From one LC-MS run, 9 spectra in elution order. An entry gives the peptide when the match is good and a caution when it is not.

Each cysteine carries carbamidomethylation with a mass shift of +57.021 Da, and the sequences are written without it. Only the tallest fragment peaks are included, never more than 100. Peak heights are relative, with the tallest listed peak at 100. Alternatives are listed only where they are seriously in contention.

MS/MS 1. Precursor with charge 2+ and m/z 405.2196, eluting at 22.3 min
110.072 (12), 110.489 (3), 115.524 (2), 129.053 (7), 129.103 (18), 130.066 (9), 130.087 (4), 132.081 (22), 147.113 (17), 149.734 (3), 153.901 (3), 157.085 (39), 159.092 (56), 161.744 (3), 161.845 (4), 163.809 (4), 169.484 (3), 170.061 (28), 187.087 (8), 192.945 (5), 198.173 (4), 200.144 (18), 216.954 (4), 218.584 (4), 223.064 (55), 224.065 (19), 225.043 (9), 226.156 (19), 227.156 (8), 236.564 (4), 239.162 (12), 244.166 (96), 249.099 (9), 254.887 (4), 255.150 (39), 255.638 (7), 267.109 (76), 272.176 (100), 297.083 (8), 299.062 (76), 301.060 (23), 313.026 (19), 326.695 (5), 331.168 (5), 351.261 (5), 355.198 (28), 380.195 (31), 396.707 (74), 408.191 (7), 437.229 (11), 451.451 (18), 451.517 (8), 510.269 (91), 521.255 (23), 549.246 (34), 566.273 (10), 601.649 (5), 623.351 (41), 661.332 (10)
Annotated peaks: y1 = 147.113, y2 = 244.166, y4 = 510.269, y4(2+) = 255.638, y5 = 623.351, b3 = 437.229, b4 = 566.273, y1-H2O = 129.103, y1-NH3 = 130.087, y2-H2O = 226.156, y3-H2O = 355.198, a2 = 272.176, p-NH3(2+) = 396.707, int. HE-H2O = 249.099, int. HE = 267.109, int. IHE = 380.195, imm(H) = 110.072, imm(W) = 159.092
Best hit: WIHEPK
P(correct): 95%
Order not fixed by the main ion series: none

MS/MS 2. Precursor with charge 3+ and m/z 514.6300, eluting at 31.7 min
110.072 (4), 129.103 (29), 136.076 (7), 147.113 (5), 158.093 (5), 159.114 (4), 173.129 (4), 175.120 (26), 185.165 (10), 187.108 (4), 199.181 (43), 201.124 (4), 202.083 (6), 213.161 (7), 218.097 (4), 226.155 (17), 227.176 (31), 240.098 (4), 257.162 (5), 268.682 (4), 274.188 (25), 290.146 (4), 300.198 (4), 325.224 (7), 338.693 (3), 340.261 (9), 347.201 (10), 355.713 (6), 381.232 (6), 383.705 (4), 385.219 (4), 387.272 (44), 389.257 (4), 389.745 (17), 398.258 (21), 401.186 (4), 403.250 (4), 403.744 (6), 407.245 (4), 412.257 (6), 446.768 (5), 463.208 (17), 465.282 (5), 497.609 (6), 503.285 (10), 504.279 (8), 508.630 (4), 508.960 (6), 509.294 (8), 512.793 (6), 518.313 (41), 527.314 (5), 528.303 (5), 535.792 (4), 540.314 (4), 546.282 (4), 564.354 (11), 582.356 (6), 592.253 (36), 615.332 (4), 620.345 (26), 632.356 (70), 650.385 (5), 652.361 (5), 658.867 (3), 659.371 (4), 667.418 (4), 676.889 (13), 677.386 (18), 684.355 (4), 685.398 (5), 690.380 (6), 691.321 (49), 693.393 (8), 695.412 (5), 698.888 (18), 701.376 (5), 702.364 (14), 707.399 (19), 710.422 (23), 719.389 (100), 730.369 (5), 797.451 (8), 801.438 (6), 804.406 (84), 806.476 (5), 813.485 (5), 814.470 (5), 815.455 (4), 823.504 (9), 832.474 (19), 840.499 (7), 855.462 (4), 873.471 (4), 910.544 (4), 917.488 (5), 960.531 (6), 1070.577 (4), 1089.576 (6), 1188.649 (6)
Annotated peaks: y1 = 175.120, y2 = 274.188, y3 = 387.272, y4 = 518.313, y5 = 632.356, y6 = 719.389, y7 = 832.474, y8 = 960.531, y9 = 1089.576, y10 = 1188.649, y11(2+) = 658.867, y12(2+) = 707.399, b2 = 226.155, b6 = 710.422, b6(2+) = 355.713, b7 = 823.504, b7(2+) = 412.257, b8 = 910.544, b9(2+) = 512.793, y1-NH3 = 158.093, y2-NH3 = 257.162, y5-NH3 = 615.332, y6-H2O = 701.376, y6-NH3 = 702.364, y7-H2O = 814.470, y12-NH3(2+) = 698.888, b5-H2O = 564.354, b6-NH3 = 693.393, b6-NH3(2+) = 347.201, b7-NH3 = 806.476, b7-H2O(2+) = 403.250, b7-NH3(2+) = 403.744, b8-H2O(2+) = 446.768, b9-NH3(2+) = 504.279, p-H2O(3+) = 508.630, p-NH3(3+) = 508.960, int. LS-CO = 173.129, int. IV-CO = 185.165, int. LS = 201.124, int. SN = 202.083, int. IV = 213.161, int. PKV = 325.224, int. PKVEQL = 695.412, p-NH3(3+) iso1 = 509.294, y11(2+) iso1 = 659.371
Best hit: KPKVEQLSNMIVR
P(correct): 90%
Order not fixed by the main ion series: none

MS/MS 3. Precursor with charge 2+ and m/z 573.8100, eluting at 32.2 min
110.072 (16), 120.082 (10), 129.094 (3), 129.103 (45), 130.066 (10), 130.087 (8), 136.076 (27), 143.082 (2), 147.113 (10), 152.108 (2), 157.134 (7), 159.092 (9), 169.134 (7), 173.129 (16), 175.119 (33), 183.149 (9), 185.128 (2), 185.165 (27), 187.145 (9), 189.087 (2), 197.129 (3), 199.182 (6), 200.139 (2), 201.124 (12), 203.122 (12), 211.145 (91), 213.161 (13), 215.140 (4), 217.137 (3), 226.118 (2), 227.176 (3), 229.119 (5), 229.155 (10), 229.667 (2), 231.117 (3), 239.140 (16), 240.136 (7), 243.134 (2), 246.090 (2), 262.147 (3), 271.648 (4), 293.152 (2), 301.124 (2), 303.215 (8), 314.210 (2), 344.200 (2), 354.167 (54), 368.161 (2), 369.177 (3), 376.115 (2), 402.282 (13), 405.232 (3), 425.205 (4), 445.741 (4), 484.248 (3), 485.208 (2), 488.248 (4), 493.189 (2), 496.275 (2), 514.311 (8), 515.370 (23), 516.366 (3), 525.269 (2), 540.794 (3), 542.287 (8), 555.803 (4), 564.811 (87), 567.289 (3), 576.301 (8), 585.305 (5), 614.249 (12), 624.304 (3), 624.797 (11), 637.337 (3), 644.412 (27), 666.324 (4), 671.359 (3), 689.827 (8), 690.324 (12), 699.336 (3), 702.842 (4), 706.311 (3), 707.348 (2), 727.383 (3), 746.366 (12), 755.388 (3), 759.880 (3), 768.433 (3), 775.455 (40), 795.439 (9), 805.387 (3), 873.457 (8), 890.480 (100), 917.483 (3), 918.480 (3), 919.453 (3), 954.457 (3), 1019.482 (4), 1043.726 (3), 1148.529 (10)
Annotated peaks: y1 = 175.119, y2 = 303.215, y3 = 402.282, y4 = 515.370, y5 = 644.412, y6 = 775.455, y7 = 890.480, y7(2+) = 445.741, y7-NH3 = 873.457, b2-H2O = 239.140, b3-H2O = 354.167, b4-H2O = 485.208, b5-H2O = 614.249, a2 = 229.155, p-H2O(2+) = 564.811, int. LV-CO = 185.165, int. ID-CO = 201.124, int. LV = 213.161, int. EL-CO = 215.140, int. ID = 229.119, int. EL = 243.134
Best hit: [Acetyl]-TIDMELVKR
P(correct): 90%
Order not fixed by the main ion series: T1-I2

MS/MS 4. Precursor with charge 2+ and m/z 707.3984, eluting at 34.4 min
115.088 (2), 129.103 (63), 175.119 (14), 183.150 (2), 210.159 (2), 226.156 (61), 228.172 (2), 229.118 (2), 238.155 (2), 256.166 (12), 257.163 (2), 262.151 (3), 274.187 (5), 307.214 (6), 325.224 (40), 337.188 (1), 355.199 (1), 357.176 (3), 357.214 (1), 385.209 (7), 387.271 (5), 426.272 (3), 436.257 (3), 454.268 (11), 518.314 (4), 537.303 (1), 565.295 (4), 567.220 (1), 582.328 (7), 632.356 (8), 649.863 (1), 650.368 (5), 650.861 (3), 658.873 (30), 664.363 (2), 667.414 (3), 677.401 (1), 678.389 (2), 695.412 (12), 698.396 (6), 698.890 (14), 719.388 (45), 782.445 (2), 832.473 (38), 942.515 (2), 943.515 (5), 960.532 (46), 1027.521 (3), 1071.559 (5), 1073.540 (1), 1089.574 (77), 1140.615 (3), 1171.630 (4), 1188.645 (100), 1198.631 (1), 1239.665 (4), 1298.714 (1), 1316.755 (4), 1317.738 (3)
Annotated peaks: y1 = 175.119, y2 = 274.187, y3 = 387.271, y4 = 518.314, y5 = 632.356, y6 = 719.388, y7 = 832.473, y8 = 960.532, y9 = 1089.574, y10 = 1188.645, y11(2+) = 658.873, b2 = 226.156, b3 = 325.224, b4 = 454.268, b5 = 582.328, b6 = 695.412, b7 = 782.445, b9 = 1027.521, b10 = 1140.615, y2-NH3 = 257.163, y8-H2O = 942.515, y9-H2O = 1071.559, y11-H2O(2+) = 649.863, b3-H2O = 307.214, b4-H2O = 436.257, b5-NH3 = 565.295, b6-H2O = 677.401, b6-NH3 = 678.389, a4 = 426.272, a6 = 667.414, p-H2O(2+) = 698.396, p-NH3(2+) = 698.890, int. KV = 228.172, int. VE = 229.118, int. VEQ = 357.176, int. KVE = 357.214
Best hit: PKVEQLSNMIVR
P(correct): 99%
Order not fixed by the main ion series: none

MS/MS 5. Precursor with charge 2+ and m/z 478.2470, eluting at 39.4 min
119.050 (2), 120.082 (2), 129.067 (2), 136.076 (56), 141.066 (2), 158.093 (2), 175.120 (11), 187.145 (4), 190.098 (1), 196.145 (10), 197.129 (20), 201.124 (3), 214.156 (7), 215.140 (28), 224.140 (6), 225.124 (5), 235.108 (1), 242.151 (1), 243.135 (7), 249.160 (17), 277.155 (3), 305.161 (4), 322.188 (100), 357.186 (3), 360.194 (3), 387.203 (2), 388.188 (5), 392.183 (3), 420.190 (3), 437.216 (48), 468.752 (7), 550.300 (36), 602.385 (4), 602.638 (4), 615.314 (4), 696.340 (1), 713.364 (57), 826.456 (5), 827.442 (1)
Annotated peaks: y1 = 175.120, y2 = 322.188, y3 = 437.216, y4 = 550.300, y5 = 713.364, y5(2+) = 357.186, y6 = 826.456, b2 = 242.151, y1-NH3 = 158.093, y2-NH3 = 305.161, y3-NH3 = 420.190, y5-NH3 = 696.340, b2-H2O = 224.140, b2-NH3 = 225.124, b3-H2O = 387.203, b3-NH3 = 388.188, b5-H2O = 615.314, a2 = 214.156, p-H2O(2+) = 468.752, int. LY-CO = 249.160, int. LY = 277.155, int. YID = 392.183, imm(F) = 120.082, imm(Y) = 136.076
Best hit: QLYIDFR isolated at M+1
P(correct): 75%
Competing matches: Q[Deamidated]LYIDFR 15%

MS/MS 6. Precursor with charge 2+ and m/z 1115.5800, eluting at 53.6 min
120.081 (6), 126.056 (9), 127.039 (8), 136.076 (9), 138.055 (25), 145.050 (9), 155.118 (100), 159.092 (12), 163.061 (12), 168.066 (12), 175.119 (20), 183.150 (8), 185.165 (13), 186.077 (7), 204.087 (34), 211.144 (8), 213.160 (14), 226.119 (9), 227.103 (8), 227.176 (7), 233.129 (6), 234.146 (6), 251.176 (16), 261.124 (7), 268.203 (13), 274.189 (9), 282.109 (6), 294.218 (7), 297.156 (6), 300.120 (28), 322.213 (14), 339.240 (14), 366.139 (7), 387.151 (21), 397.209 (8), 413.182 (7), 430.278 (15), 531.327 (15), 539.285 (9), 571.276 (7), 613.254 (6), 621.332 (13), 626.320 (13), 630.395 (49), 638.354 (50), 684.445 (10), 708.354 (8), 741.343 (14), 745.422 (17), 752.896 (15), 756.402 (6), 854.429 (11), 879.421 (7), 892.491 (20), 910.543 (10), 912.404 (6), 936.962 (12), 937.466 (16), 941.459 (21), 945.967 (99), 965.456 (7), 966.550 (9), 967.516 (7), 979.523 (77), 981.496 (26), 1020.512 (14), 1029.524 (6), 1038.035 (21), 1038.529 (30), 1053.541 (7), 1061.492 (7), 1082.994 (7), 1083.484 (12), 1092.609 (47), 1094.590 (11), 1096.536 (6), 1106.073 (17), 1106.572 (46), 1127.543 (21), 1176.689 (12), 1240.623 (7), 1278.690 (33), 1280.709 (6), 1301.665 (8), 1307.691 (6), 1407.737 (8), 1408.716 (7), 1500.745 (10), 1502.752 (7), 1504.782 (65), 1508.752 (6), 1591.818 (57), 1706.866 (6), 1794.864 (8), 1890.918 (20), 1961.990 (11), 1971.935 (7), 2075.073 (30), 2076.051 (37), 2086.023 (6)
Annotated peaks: y1 = 175.119, y2 = 274.189, y4 = 430.278, y5 = 531.327, y6 = 630.395, y7 = 745.422, y8 = 892.491, y9 = 979.523, y10 = 1092.609, y11 = 1278.690, y12 = 1407.737, y13 = 1504.782, y13(2+) = 752.896, y14 = 1591.818, y17 = 1890.918, y17(2+) = 945.967, y18(2+) = 981.496, y19(2+) = 1038.035, y17-H2O(2+) = 936.962, y19-NH3(2+) = 1029.524, b2-H2O = 251.176, b3-H2O = 322.213, b6-H2O = 621.332, b7-H2O = 708.354, p-H2O(2+) = 1106.572, int. PE = 227.103, int. PSD-H2O = 282.109, int. PSD = 300.120, int. PSDS = 387.151, int. PEW = 413.182, imm(F) = 120.081, imm(W) = 159.092, y17-H2O(2+) iso1 = 937.466, y19(2+) iso1 = 1038.529
Best hit: [Acetyl]-LLAPSDSPEWLSFDVTGVVR
P(correct): 99%
Order not fixed by the main ion series: P4-D6, G17-V18

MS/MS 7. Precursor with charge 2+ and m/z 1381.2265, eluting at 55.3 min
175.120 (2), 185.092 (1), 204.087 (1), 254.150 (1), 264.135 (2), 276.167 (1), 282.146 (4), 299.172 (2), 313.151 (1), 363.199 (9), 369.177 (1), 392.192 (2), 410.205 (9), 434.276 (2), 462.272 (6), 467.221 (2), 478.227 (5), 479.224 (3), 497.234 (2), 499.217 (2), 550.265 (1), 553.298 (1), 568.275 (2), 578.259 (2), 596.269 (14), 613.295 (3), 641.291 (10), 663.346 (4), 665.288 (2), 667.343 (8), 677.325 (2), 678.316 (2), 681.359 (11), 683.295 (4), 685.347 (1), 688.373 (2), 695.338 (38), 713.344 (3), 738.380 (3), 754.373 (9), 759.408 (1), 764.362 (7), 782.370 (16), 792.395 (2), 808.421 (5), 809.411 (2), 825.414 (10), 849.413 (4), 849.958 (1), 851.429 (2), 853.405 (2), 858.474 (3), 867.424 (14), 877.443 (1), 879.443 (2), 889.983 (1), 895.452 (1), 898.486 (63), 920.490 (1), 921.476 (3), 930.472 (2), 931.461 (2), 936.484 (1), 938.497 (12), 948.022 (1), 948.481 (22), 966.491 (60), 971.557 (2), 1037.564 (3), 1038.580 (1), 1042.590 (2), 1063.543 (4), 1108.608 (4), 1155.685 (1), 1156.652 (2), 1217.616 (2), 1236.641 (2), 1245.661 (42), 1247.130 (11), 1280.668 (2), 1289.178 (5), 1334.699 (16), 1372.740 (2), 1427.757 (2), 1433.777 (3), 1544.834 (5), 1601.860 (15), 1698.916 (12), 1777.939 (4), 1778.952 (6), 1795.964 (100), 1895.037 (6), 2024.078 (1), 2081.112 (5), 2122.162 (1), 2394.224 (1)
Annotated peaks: y1 = 175.120, y2 = 276.167, y3 = 363.199, y4 = 478.227, y5 = 641.291, y6 = 754.373, y7 = 825.414, y8 = 938.497, y9 = 1037.564, y10 = 1108.608, y12 = 1334.699, y14 = 1544.834, y15 = 1601.860, y16 = 1698.916, y16(2+) = 849.958, y17 = 1795.964, y17(2+) = 898.486, y18 = 1895.037, y18(2+) = 948.022, y19 = 2024.078, y20 = 2081.112, y24(2+) = 1245.661, y25(2+) = 1289.178, b6 = 553.298, b7 = 681.359, b8 = 738.380, b9 = 867.424, b10 = 966.491, b11 = 1063.543, b13 = 1217.616, b15 = 1427.757, y8-H2O = 920.490, y8-NH3 = 921.476, y17-H2O = 1777.939, y17-NH3 = 1778.952, y17-NH3(2+) = 889.983, y24-H2O(2+) = 1236.641, y25-NH3(2+) = 1280.668, b3-H2O = 254.150, b7-H2O = 663.346, b9-H2O = 849.413, b10-H2O = 948.481, int. SP = 185.092, int. SPP-H2O = 264.135, int. SPP = 282.146, int. PSQ = 313.151, int. SPPS = 369.177, int. PPSQ = 410.205, int. PPGPL = 462.272, int. PSQGE = 499.217, int. PPSQGE = 596.269
Best hit: LASPPSQGEVPPGPLPEAVLALYN[Deamidated]STR
P(correct): 99%
Order not fixed by the main ion series: L1-A2, P4-S6, P14-L15, P16-E17

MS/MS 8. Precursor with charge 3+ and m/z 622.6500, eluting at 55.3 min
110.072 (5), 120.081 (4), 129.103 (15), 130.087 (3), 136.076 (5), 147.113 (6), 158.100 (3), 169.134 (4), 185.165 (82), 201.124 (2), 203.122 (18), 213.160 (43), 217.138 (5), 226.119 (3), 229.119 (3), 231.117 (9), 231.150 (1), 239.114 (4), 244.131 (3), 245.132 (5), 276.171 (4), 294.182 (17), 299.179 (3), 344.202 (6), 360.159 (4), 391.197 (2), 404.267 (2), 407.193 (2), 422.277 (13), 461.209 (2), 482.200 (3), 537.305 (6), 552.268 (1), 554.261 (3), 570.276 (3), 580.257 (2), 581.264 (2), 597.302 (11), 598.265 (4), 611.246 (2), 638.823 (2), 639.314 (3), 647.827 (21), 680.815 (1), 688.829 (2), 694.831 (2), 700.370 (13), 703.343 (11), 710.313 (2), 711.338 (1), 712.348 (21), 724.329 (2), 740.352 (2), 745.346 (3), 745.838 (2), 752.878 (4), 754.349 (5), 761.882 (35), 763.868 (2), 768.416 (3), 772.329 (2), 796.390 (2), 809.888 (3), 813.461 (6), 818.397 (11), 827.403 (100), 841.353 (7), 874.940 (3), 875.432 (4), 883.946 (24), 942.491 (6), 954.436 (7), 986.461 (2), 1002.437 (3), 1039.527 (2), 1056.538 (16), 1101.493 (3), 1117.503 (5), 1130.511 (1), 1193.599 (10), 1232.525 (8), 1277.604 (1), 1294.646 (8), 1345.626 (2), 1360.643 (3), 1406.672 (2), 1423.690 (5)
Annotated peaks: y1 = 147.113, y2 = 294.182, y3 = 422.277, y4 = 537.305, y5 = 700.370, y7 = 942.491, y8 = 1056.538, y9 = 1193.599, y9(2+) = 597.302, y10 = 1294.646, y10(2+) = 647.827, y11 = 1423.690, y11(2+) = 712.348, y12(2+) = 761.882, y13(2+) = 827.403, y14(2+) = 883.946, b2 = 213.160, b3 = 344.202, y1-H2O = 129.103, y1-NH3 = 130.087, y2-H2O = 276.171, y3-H2O = 404.267, y10-H2O(2+) = 638.823, y10-NH3(2+) = 639.314, y11-NH3 = 1406.672, y11-H2O(2+) = 703.343, y12-H2O(2+) = 752.878, y13-H2O(2+) = 818.397, y14-H2O(2+) = 874.940, y14-NH3(2+) = 875.432, a2 = 185.165, int. VE-CO = 201.124, int. MV-CO = 203.122, int. LM-CO = 217.138, int. VE = 229.119, int. MV = 231.117, int. TH = 239.114, int. DK = 244.131, int. LM = 245.132, int. MVE = 360.159, int. DKF = 391.197, int. YDK = 407.193, int. MVET = 461.209, int. ETHN = 482.200, int. YDKF = 554.261, imm(H) = 110.072, imm(F) = 120.081, imm(Y) = 136.076
Best hit: VLMVETHNEIYDKFK
P(correct): 90%
Order not fixed by the main ion series: E9-I10

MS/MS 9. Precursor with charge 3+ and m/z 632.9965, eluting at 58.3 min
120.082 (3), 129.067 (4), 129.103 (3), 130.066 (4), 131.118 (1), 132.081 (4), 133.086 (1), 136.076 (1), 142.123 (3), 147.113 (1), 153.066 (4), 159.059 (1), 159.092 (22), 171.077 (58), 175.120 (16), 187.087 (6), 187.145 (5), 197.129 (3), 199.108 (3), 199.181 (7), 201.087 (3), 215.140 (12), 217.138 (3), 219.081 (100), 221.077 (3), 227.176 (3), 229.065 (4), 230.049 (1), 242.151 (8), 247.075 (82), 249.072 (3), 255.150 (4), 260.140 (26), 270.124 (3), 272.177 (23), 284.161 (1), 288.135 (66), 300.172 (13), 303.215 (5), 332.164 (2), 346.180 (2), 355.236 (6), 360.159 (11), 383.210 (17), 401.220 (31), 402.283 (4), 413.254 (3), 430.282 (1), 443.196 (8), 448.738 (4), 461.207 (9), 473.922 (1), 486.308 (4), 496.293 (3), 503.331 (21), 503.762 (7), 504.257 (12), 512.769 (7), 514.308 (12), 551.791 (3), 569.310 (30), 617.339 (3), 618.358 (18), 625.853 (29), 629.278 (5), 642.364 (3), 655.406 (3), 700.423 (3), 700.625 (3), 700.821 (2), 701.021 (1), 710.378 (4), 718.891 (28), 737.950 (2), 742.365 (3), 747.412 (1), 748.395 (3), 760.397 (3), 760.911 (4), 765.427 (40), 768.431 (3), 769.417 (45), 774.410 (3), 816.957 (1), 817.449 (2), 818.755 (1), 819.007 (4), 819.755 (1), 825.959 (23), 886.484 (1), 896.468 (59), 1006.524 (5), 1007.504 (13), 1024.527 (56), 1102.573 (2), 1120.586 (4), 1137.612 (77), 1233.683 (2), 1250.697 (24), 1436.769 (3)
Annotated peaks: y1 = 175.120, y2 = 303.215, y3 = 402.283, y4 = 503.331, y5 = 618.358, y6 = 765.427, y7 = 896.468, y7(2+) = 448.738, y8 = 1024.527, y8(2+) = 512.769, y9 = 1137.612, y9(2+) = 569.310, y10 = 1250.697, y10(2+) = 625.853, y11 = 1436.769, y11(2+) = 718.891, y12(2+) = 769.417, y13(2+) = 825.959, b2 = 247.075, b3 = 360.159, b4 = 461.207, y4-NH3 = 486.308, y6-H2O = 747.412, y6-NH3 = 748.395, y8-H2O = 1006.524, y8-NH3 = 1007.504, y8-H2O(2+) = 503.762, y8-NH3(2+) = 504.257, y9-NH3 = 1120.586, y10-NH3(2+) = 617.339, y11-NH3(2+) = 710.378, y13-H2O(2+) = 816.957, y13-NH3(2+) = 817.449, b2-H2O = 229.065, b4-H2O = 443.196, b5-H2O = 629.278, b6-H2O = 742.365, a2 = 219.081, a3 = 332.164, int. IT-CO = 187.145, int. IT-H2O = 197.129, int. IL-CO = 199.181, int. IT = 215.140, int. IL = 227.176, int. LQ = 242.151, int. TW-CO = 260.140, int. TW-H2O = 270.124, int. WI-CO = 272.177, int. TW = 288.135, int. WI = 300.172, int. MIT = 346.180, int. ILQ = 355.236, int. ITW-H2O = 383.210, int. ITW = 401.220, int. WIL = 413.254, int. ITWI = 514.308, imm(F) = 120.082, imm(W) = 159.092
Best hit: DMITWILQMFDTVKR
P(correct): 99%
Order not fixed by the main ion series: D1-M2

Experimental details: The analysed material came from Homo sapiens. The digestion used trypsin. Fragmentation by HCD.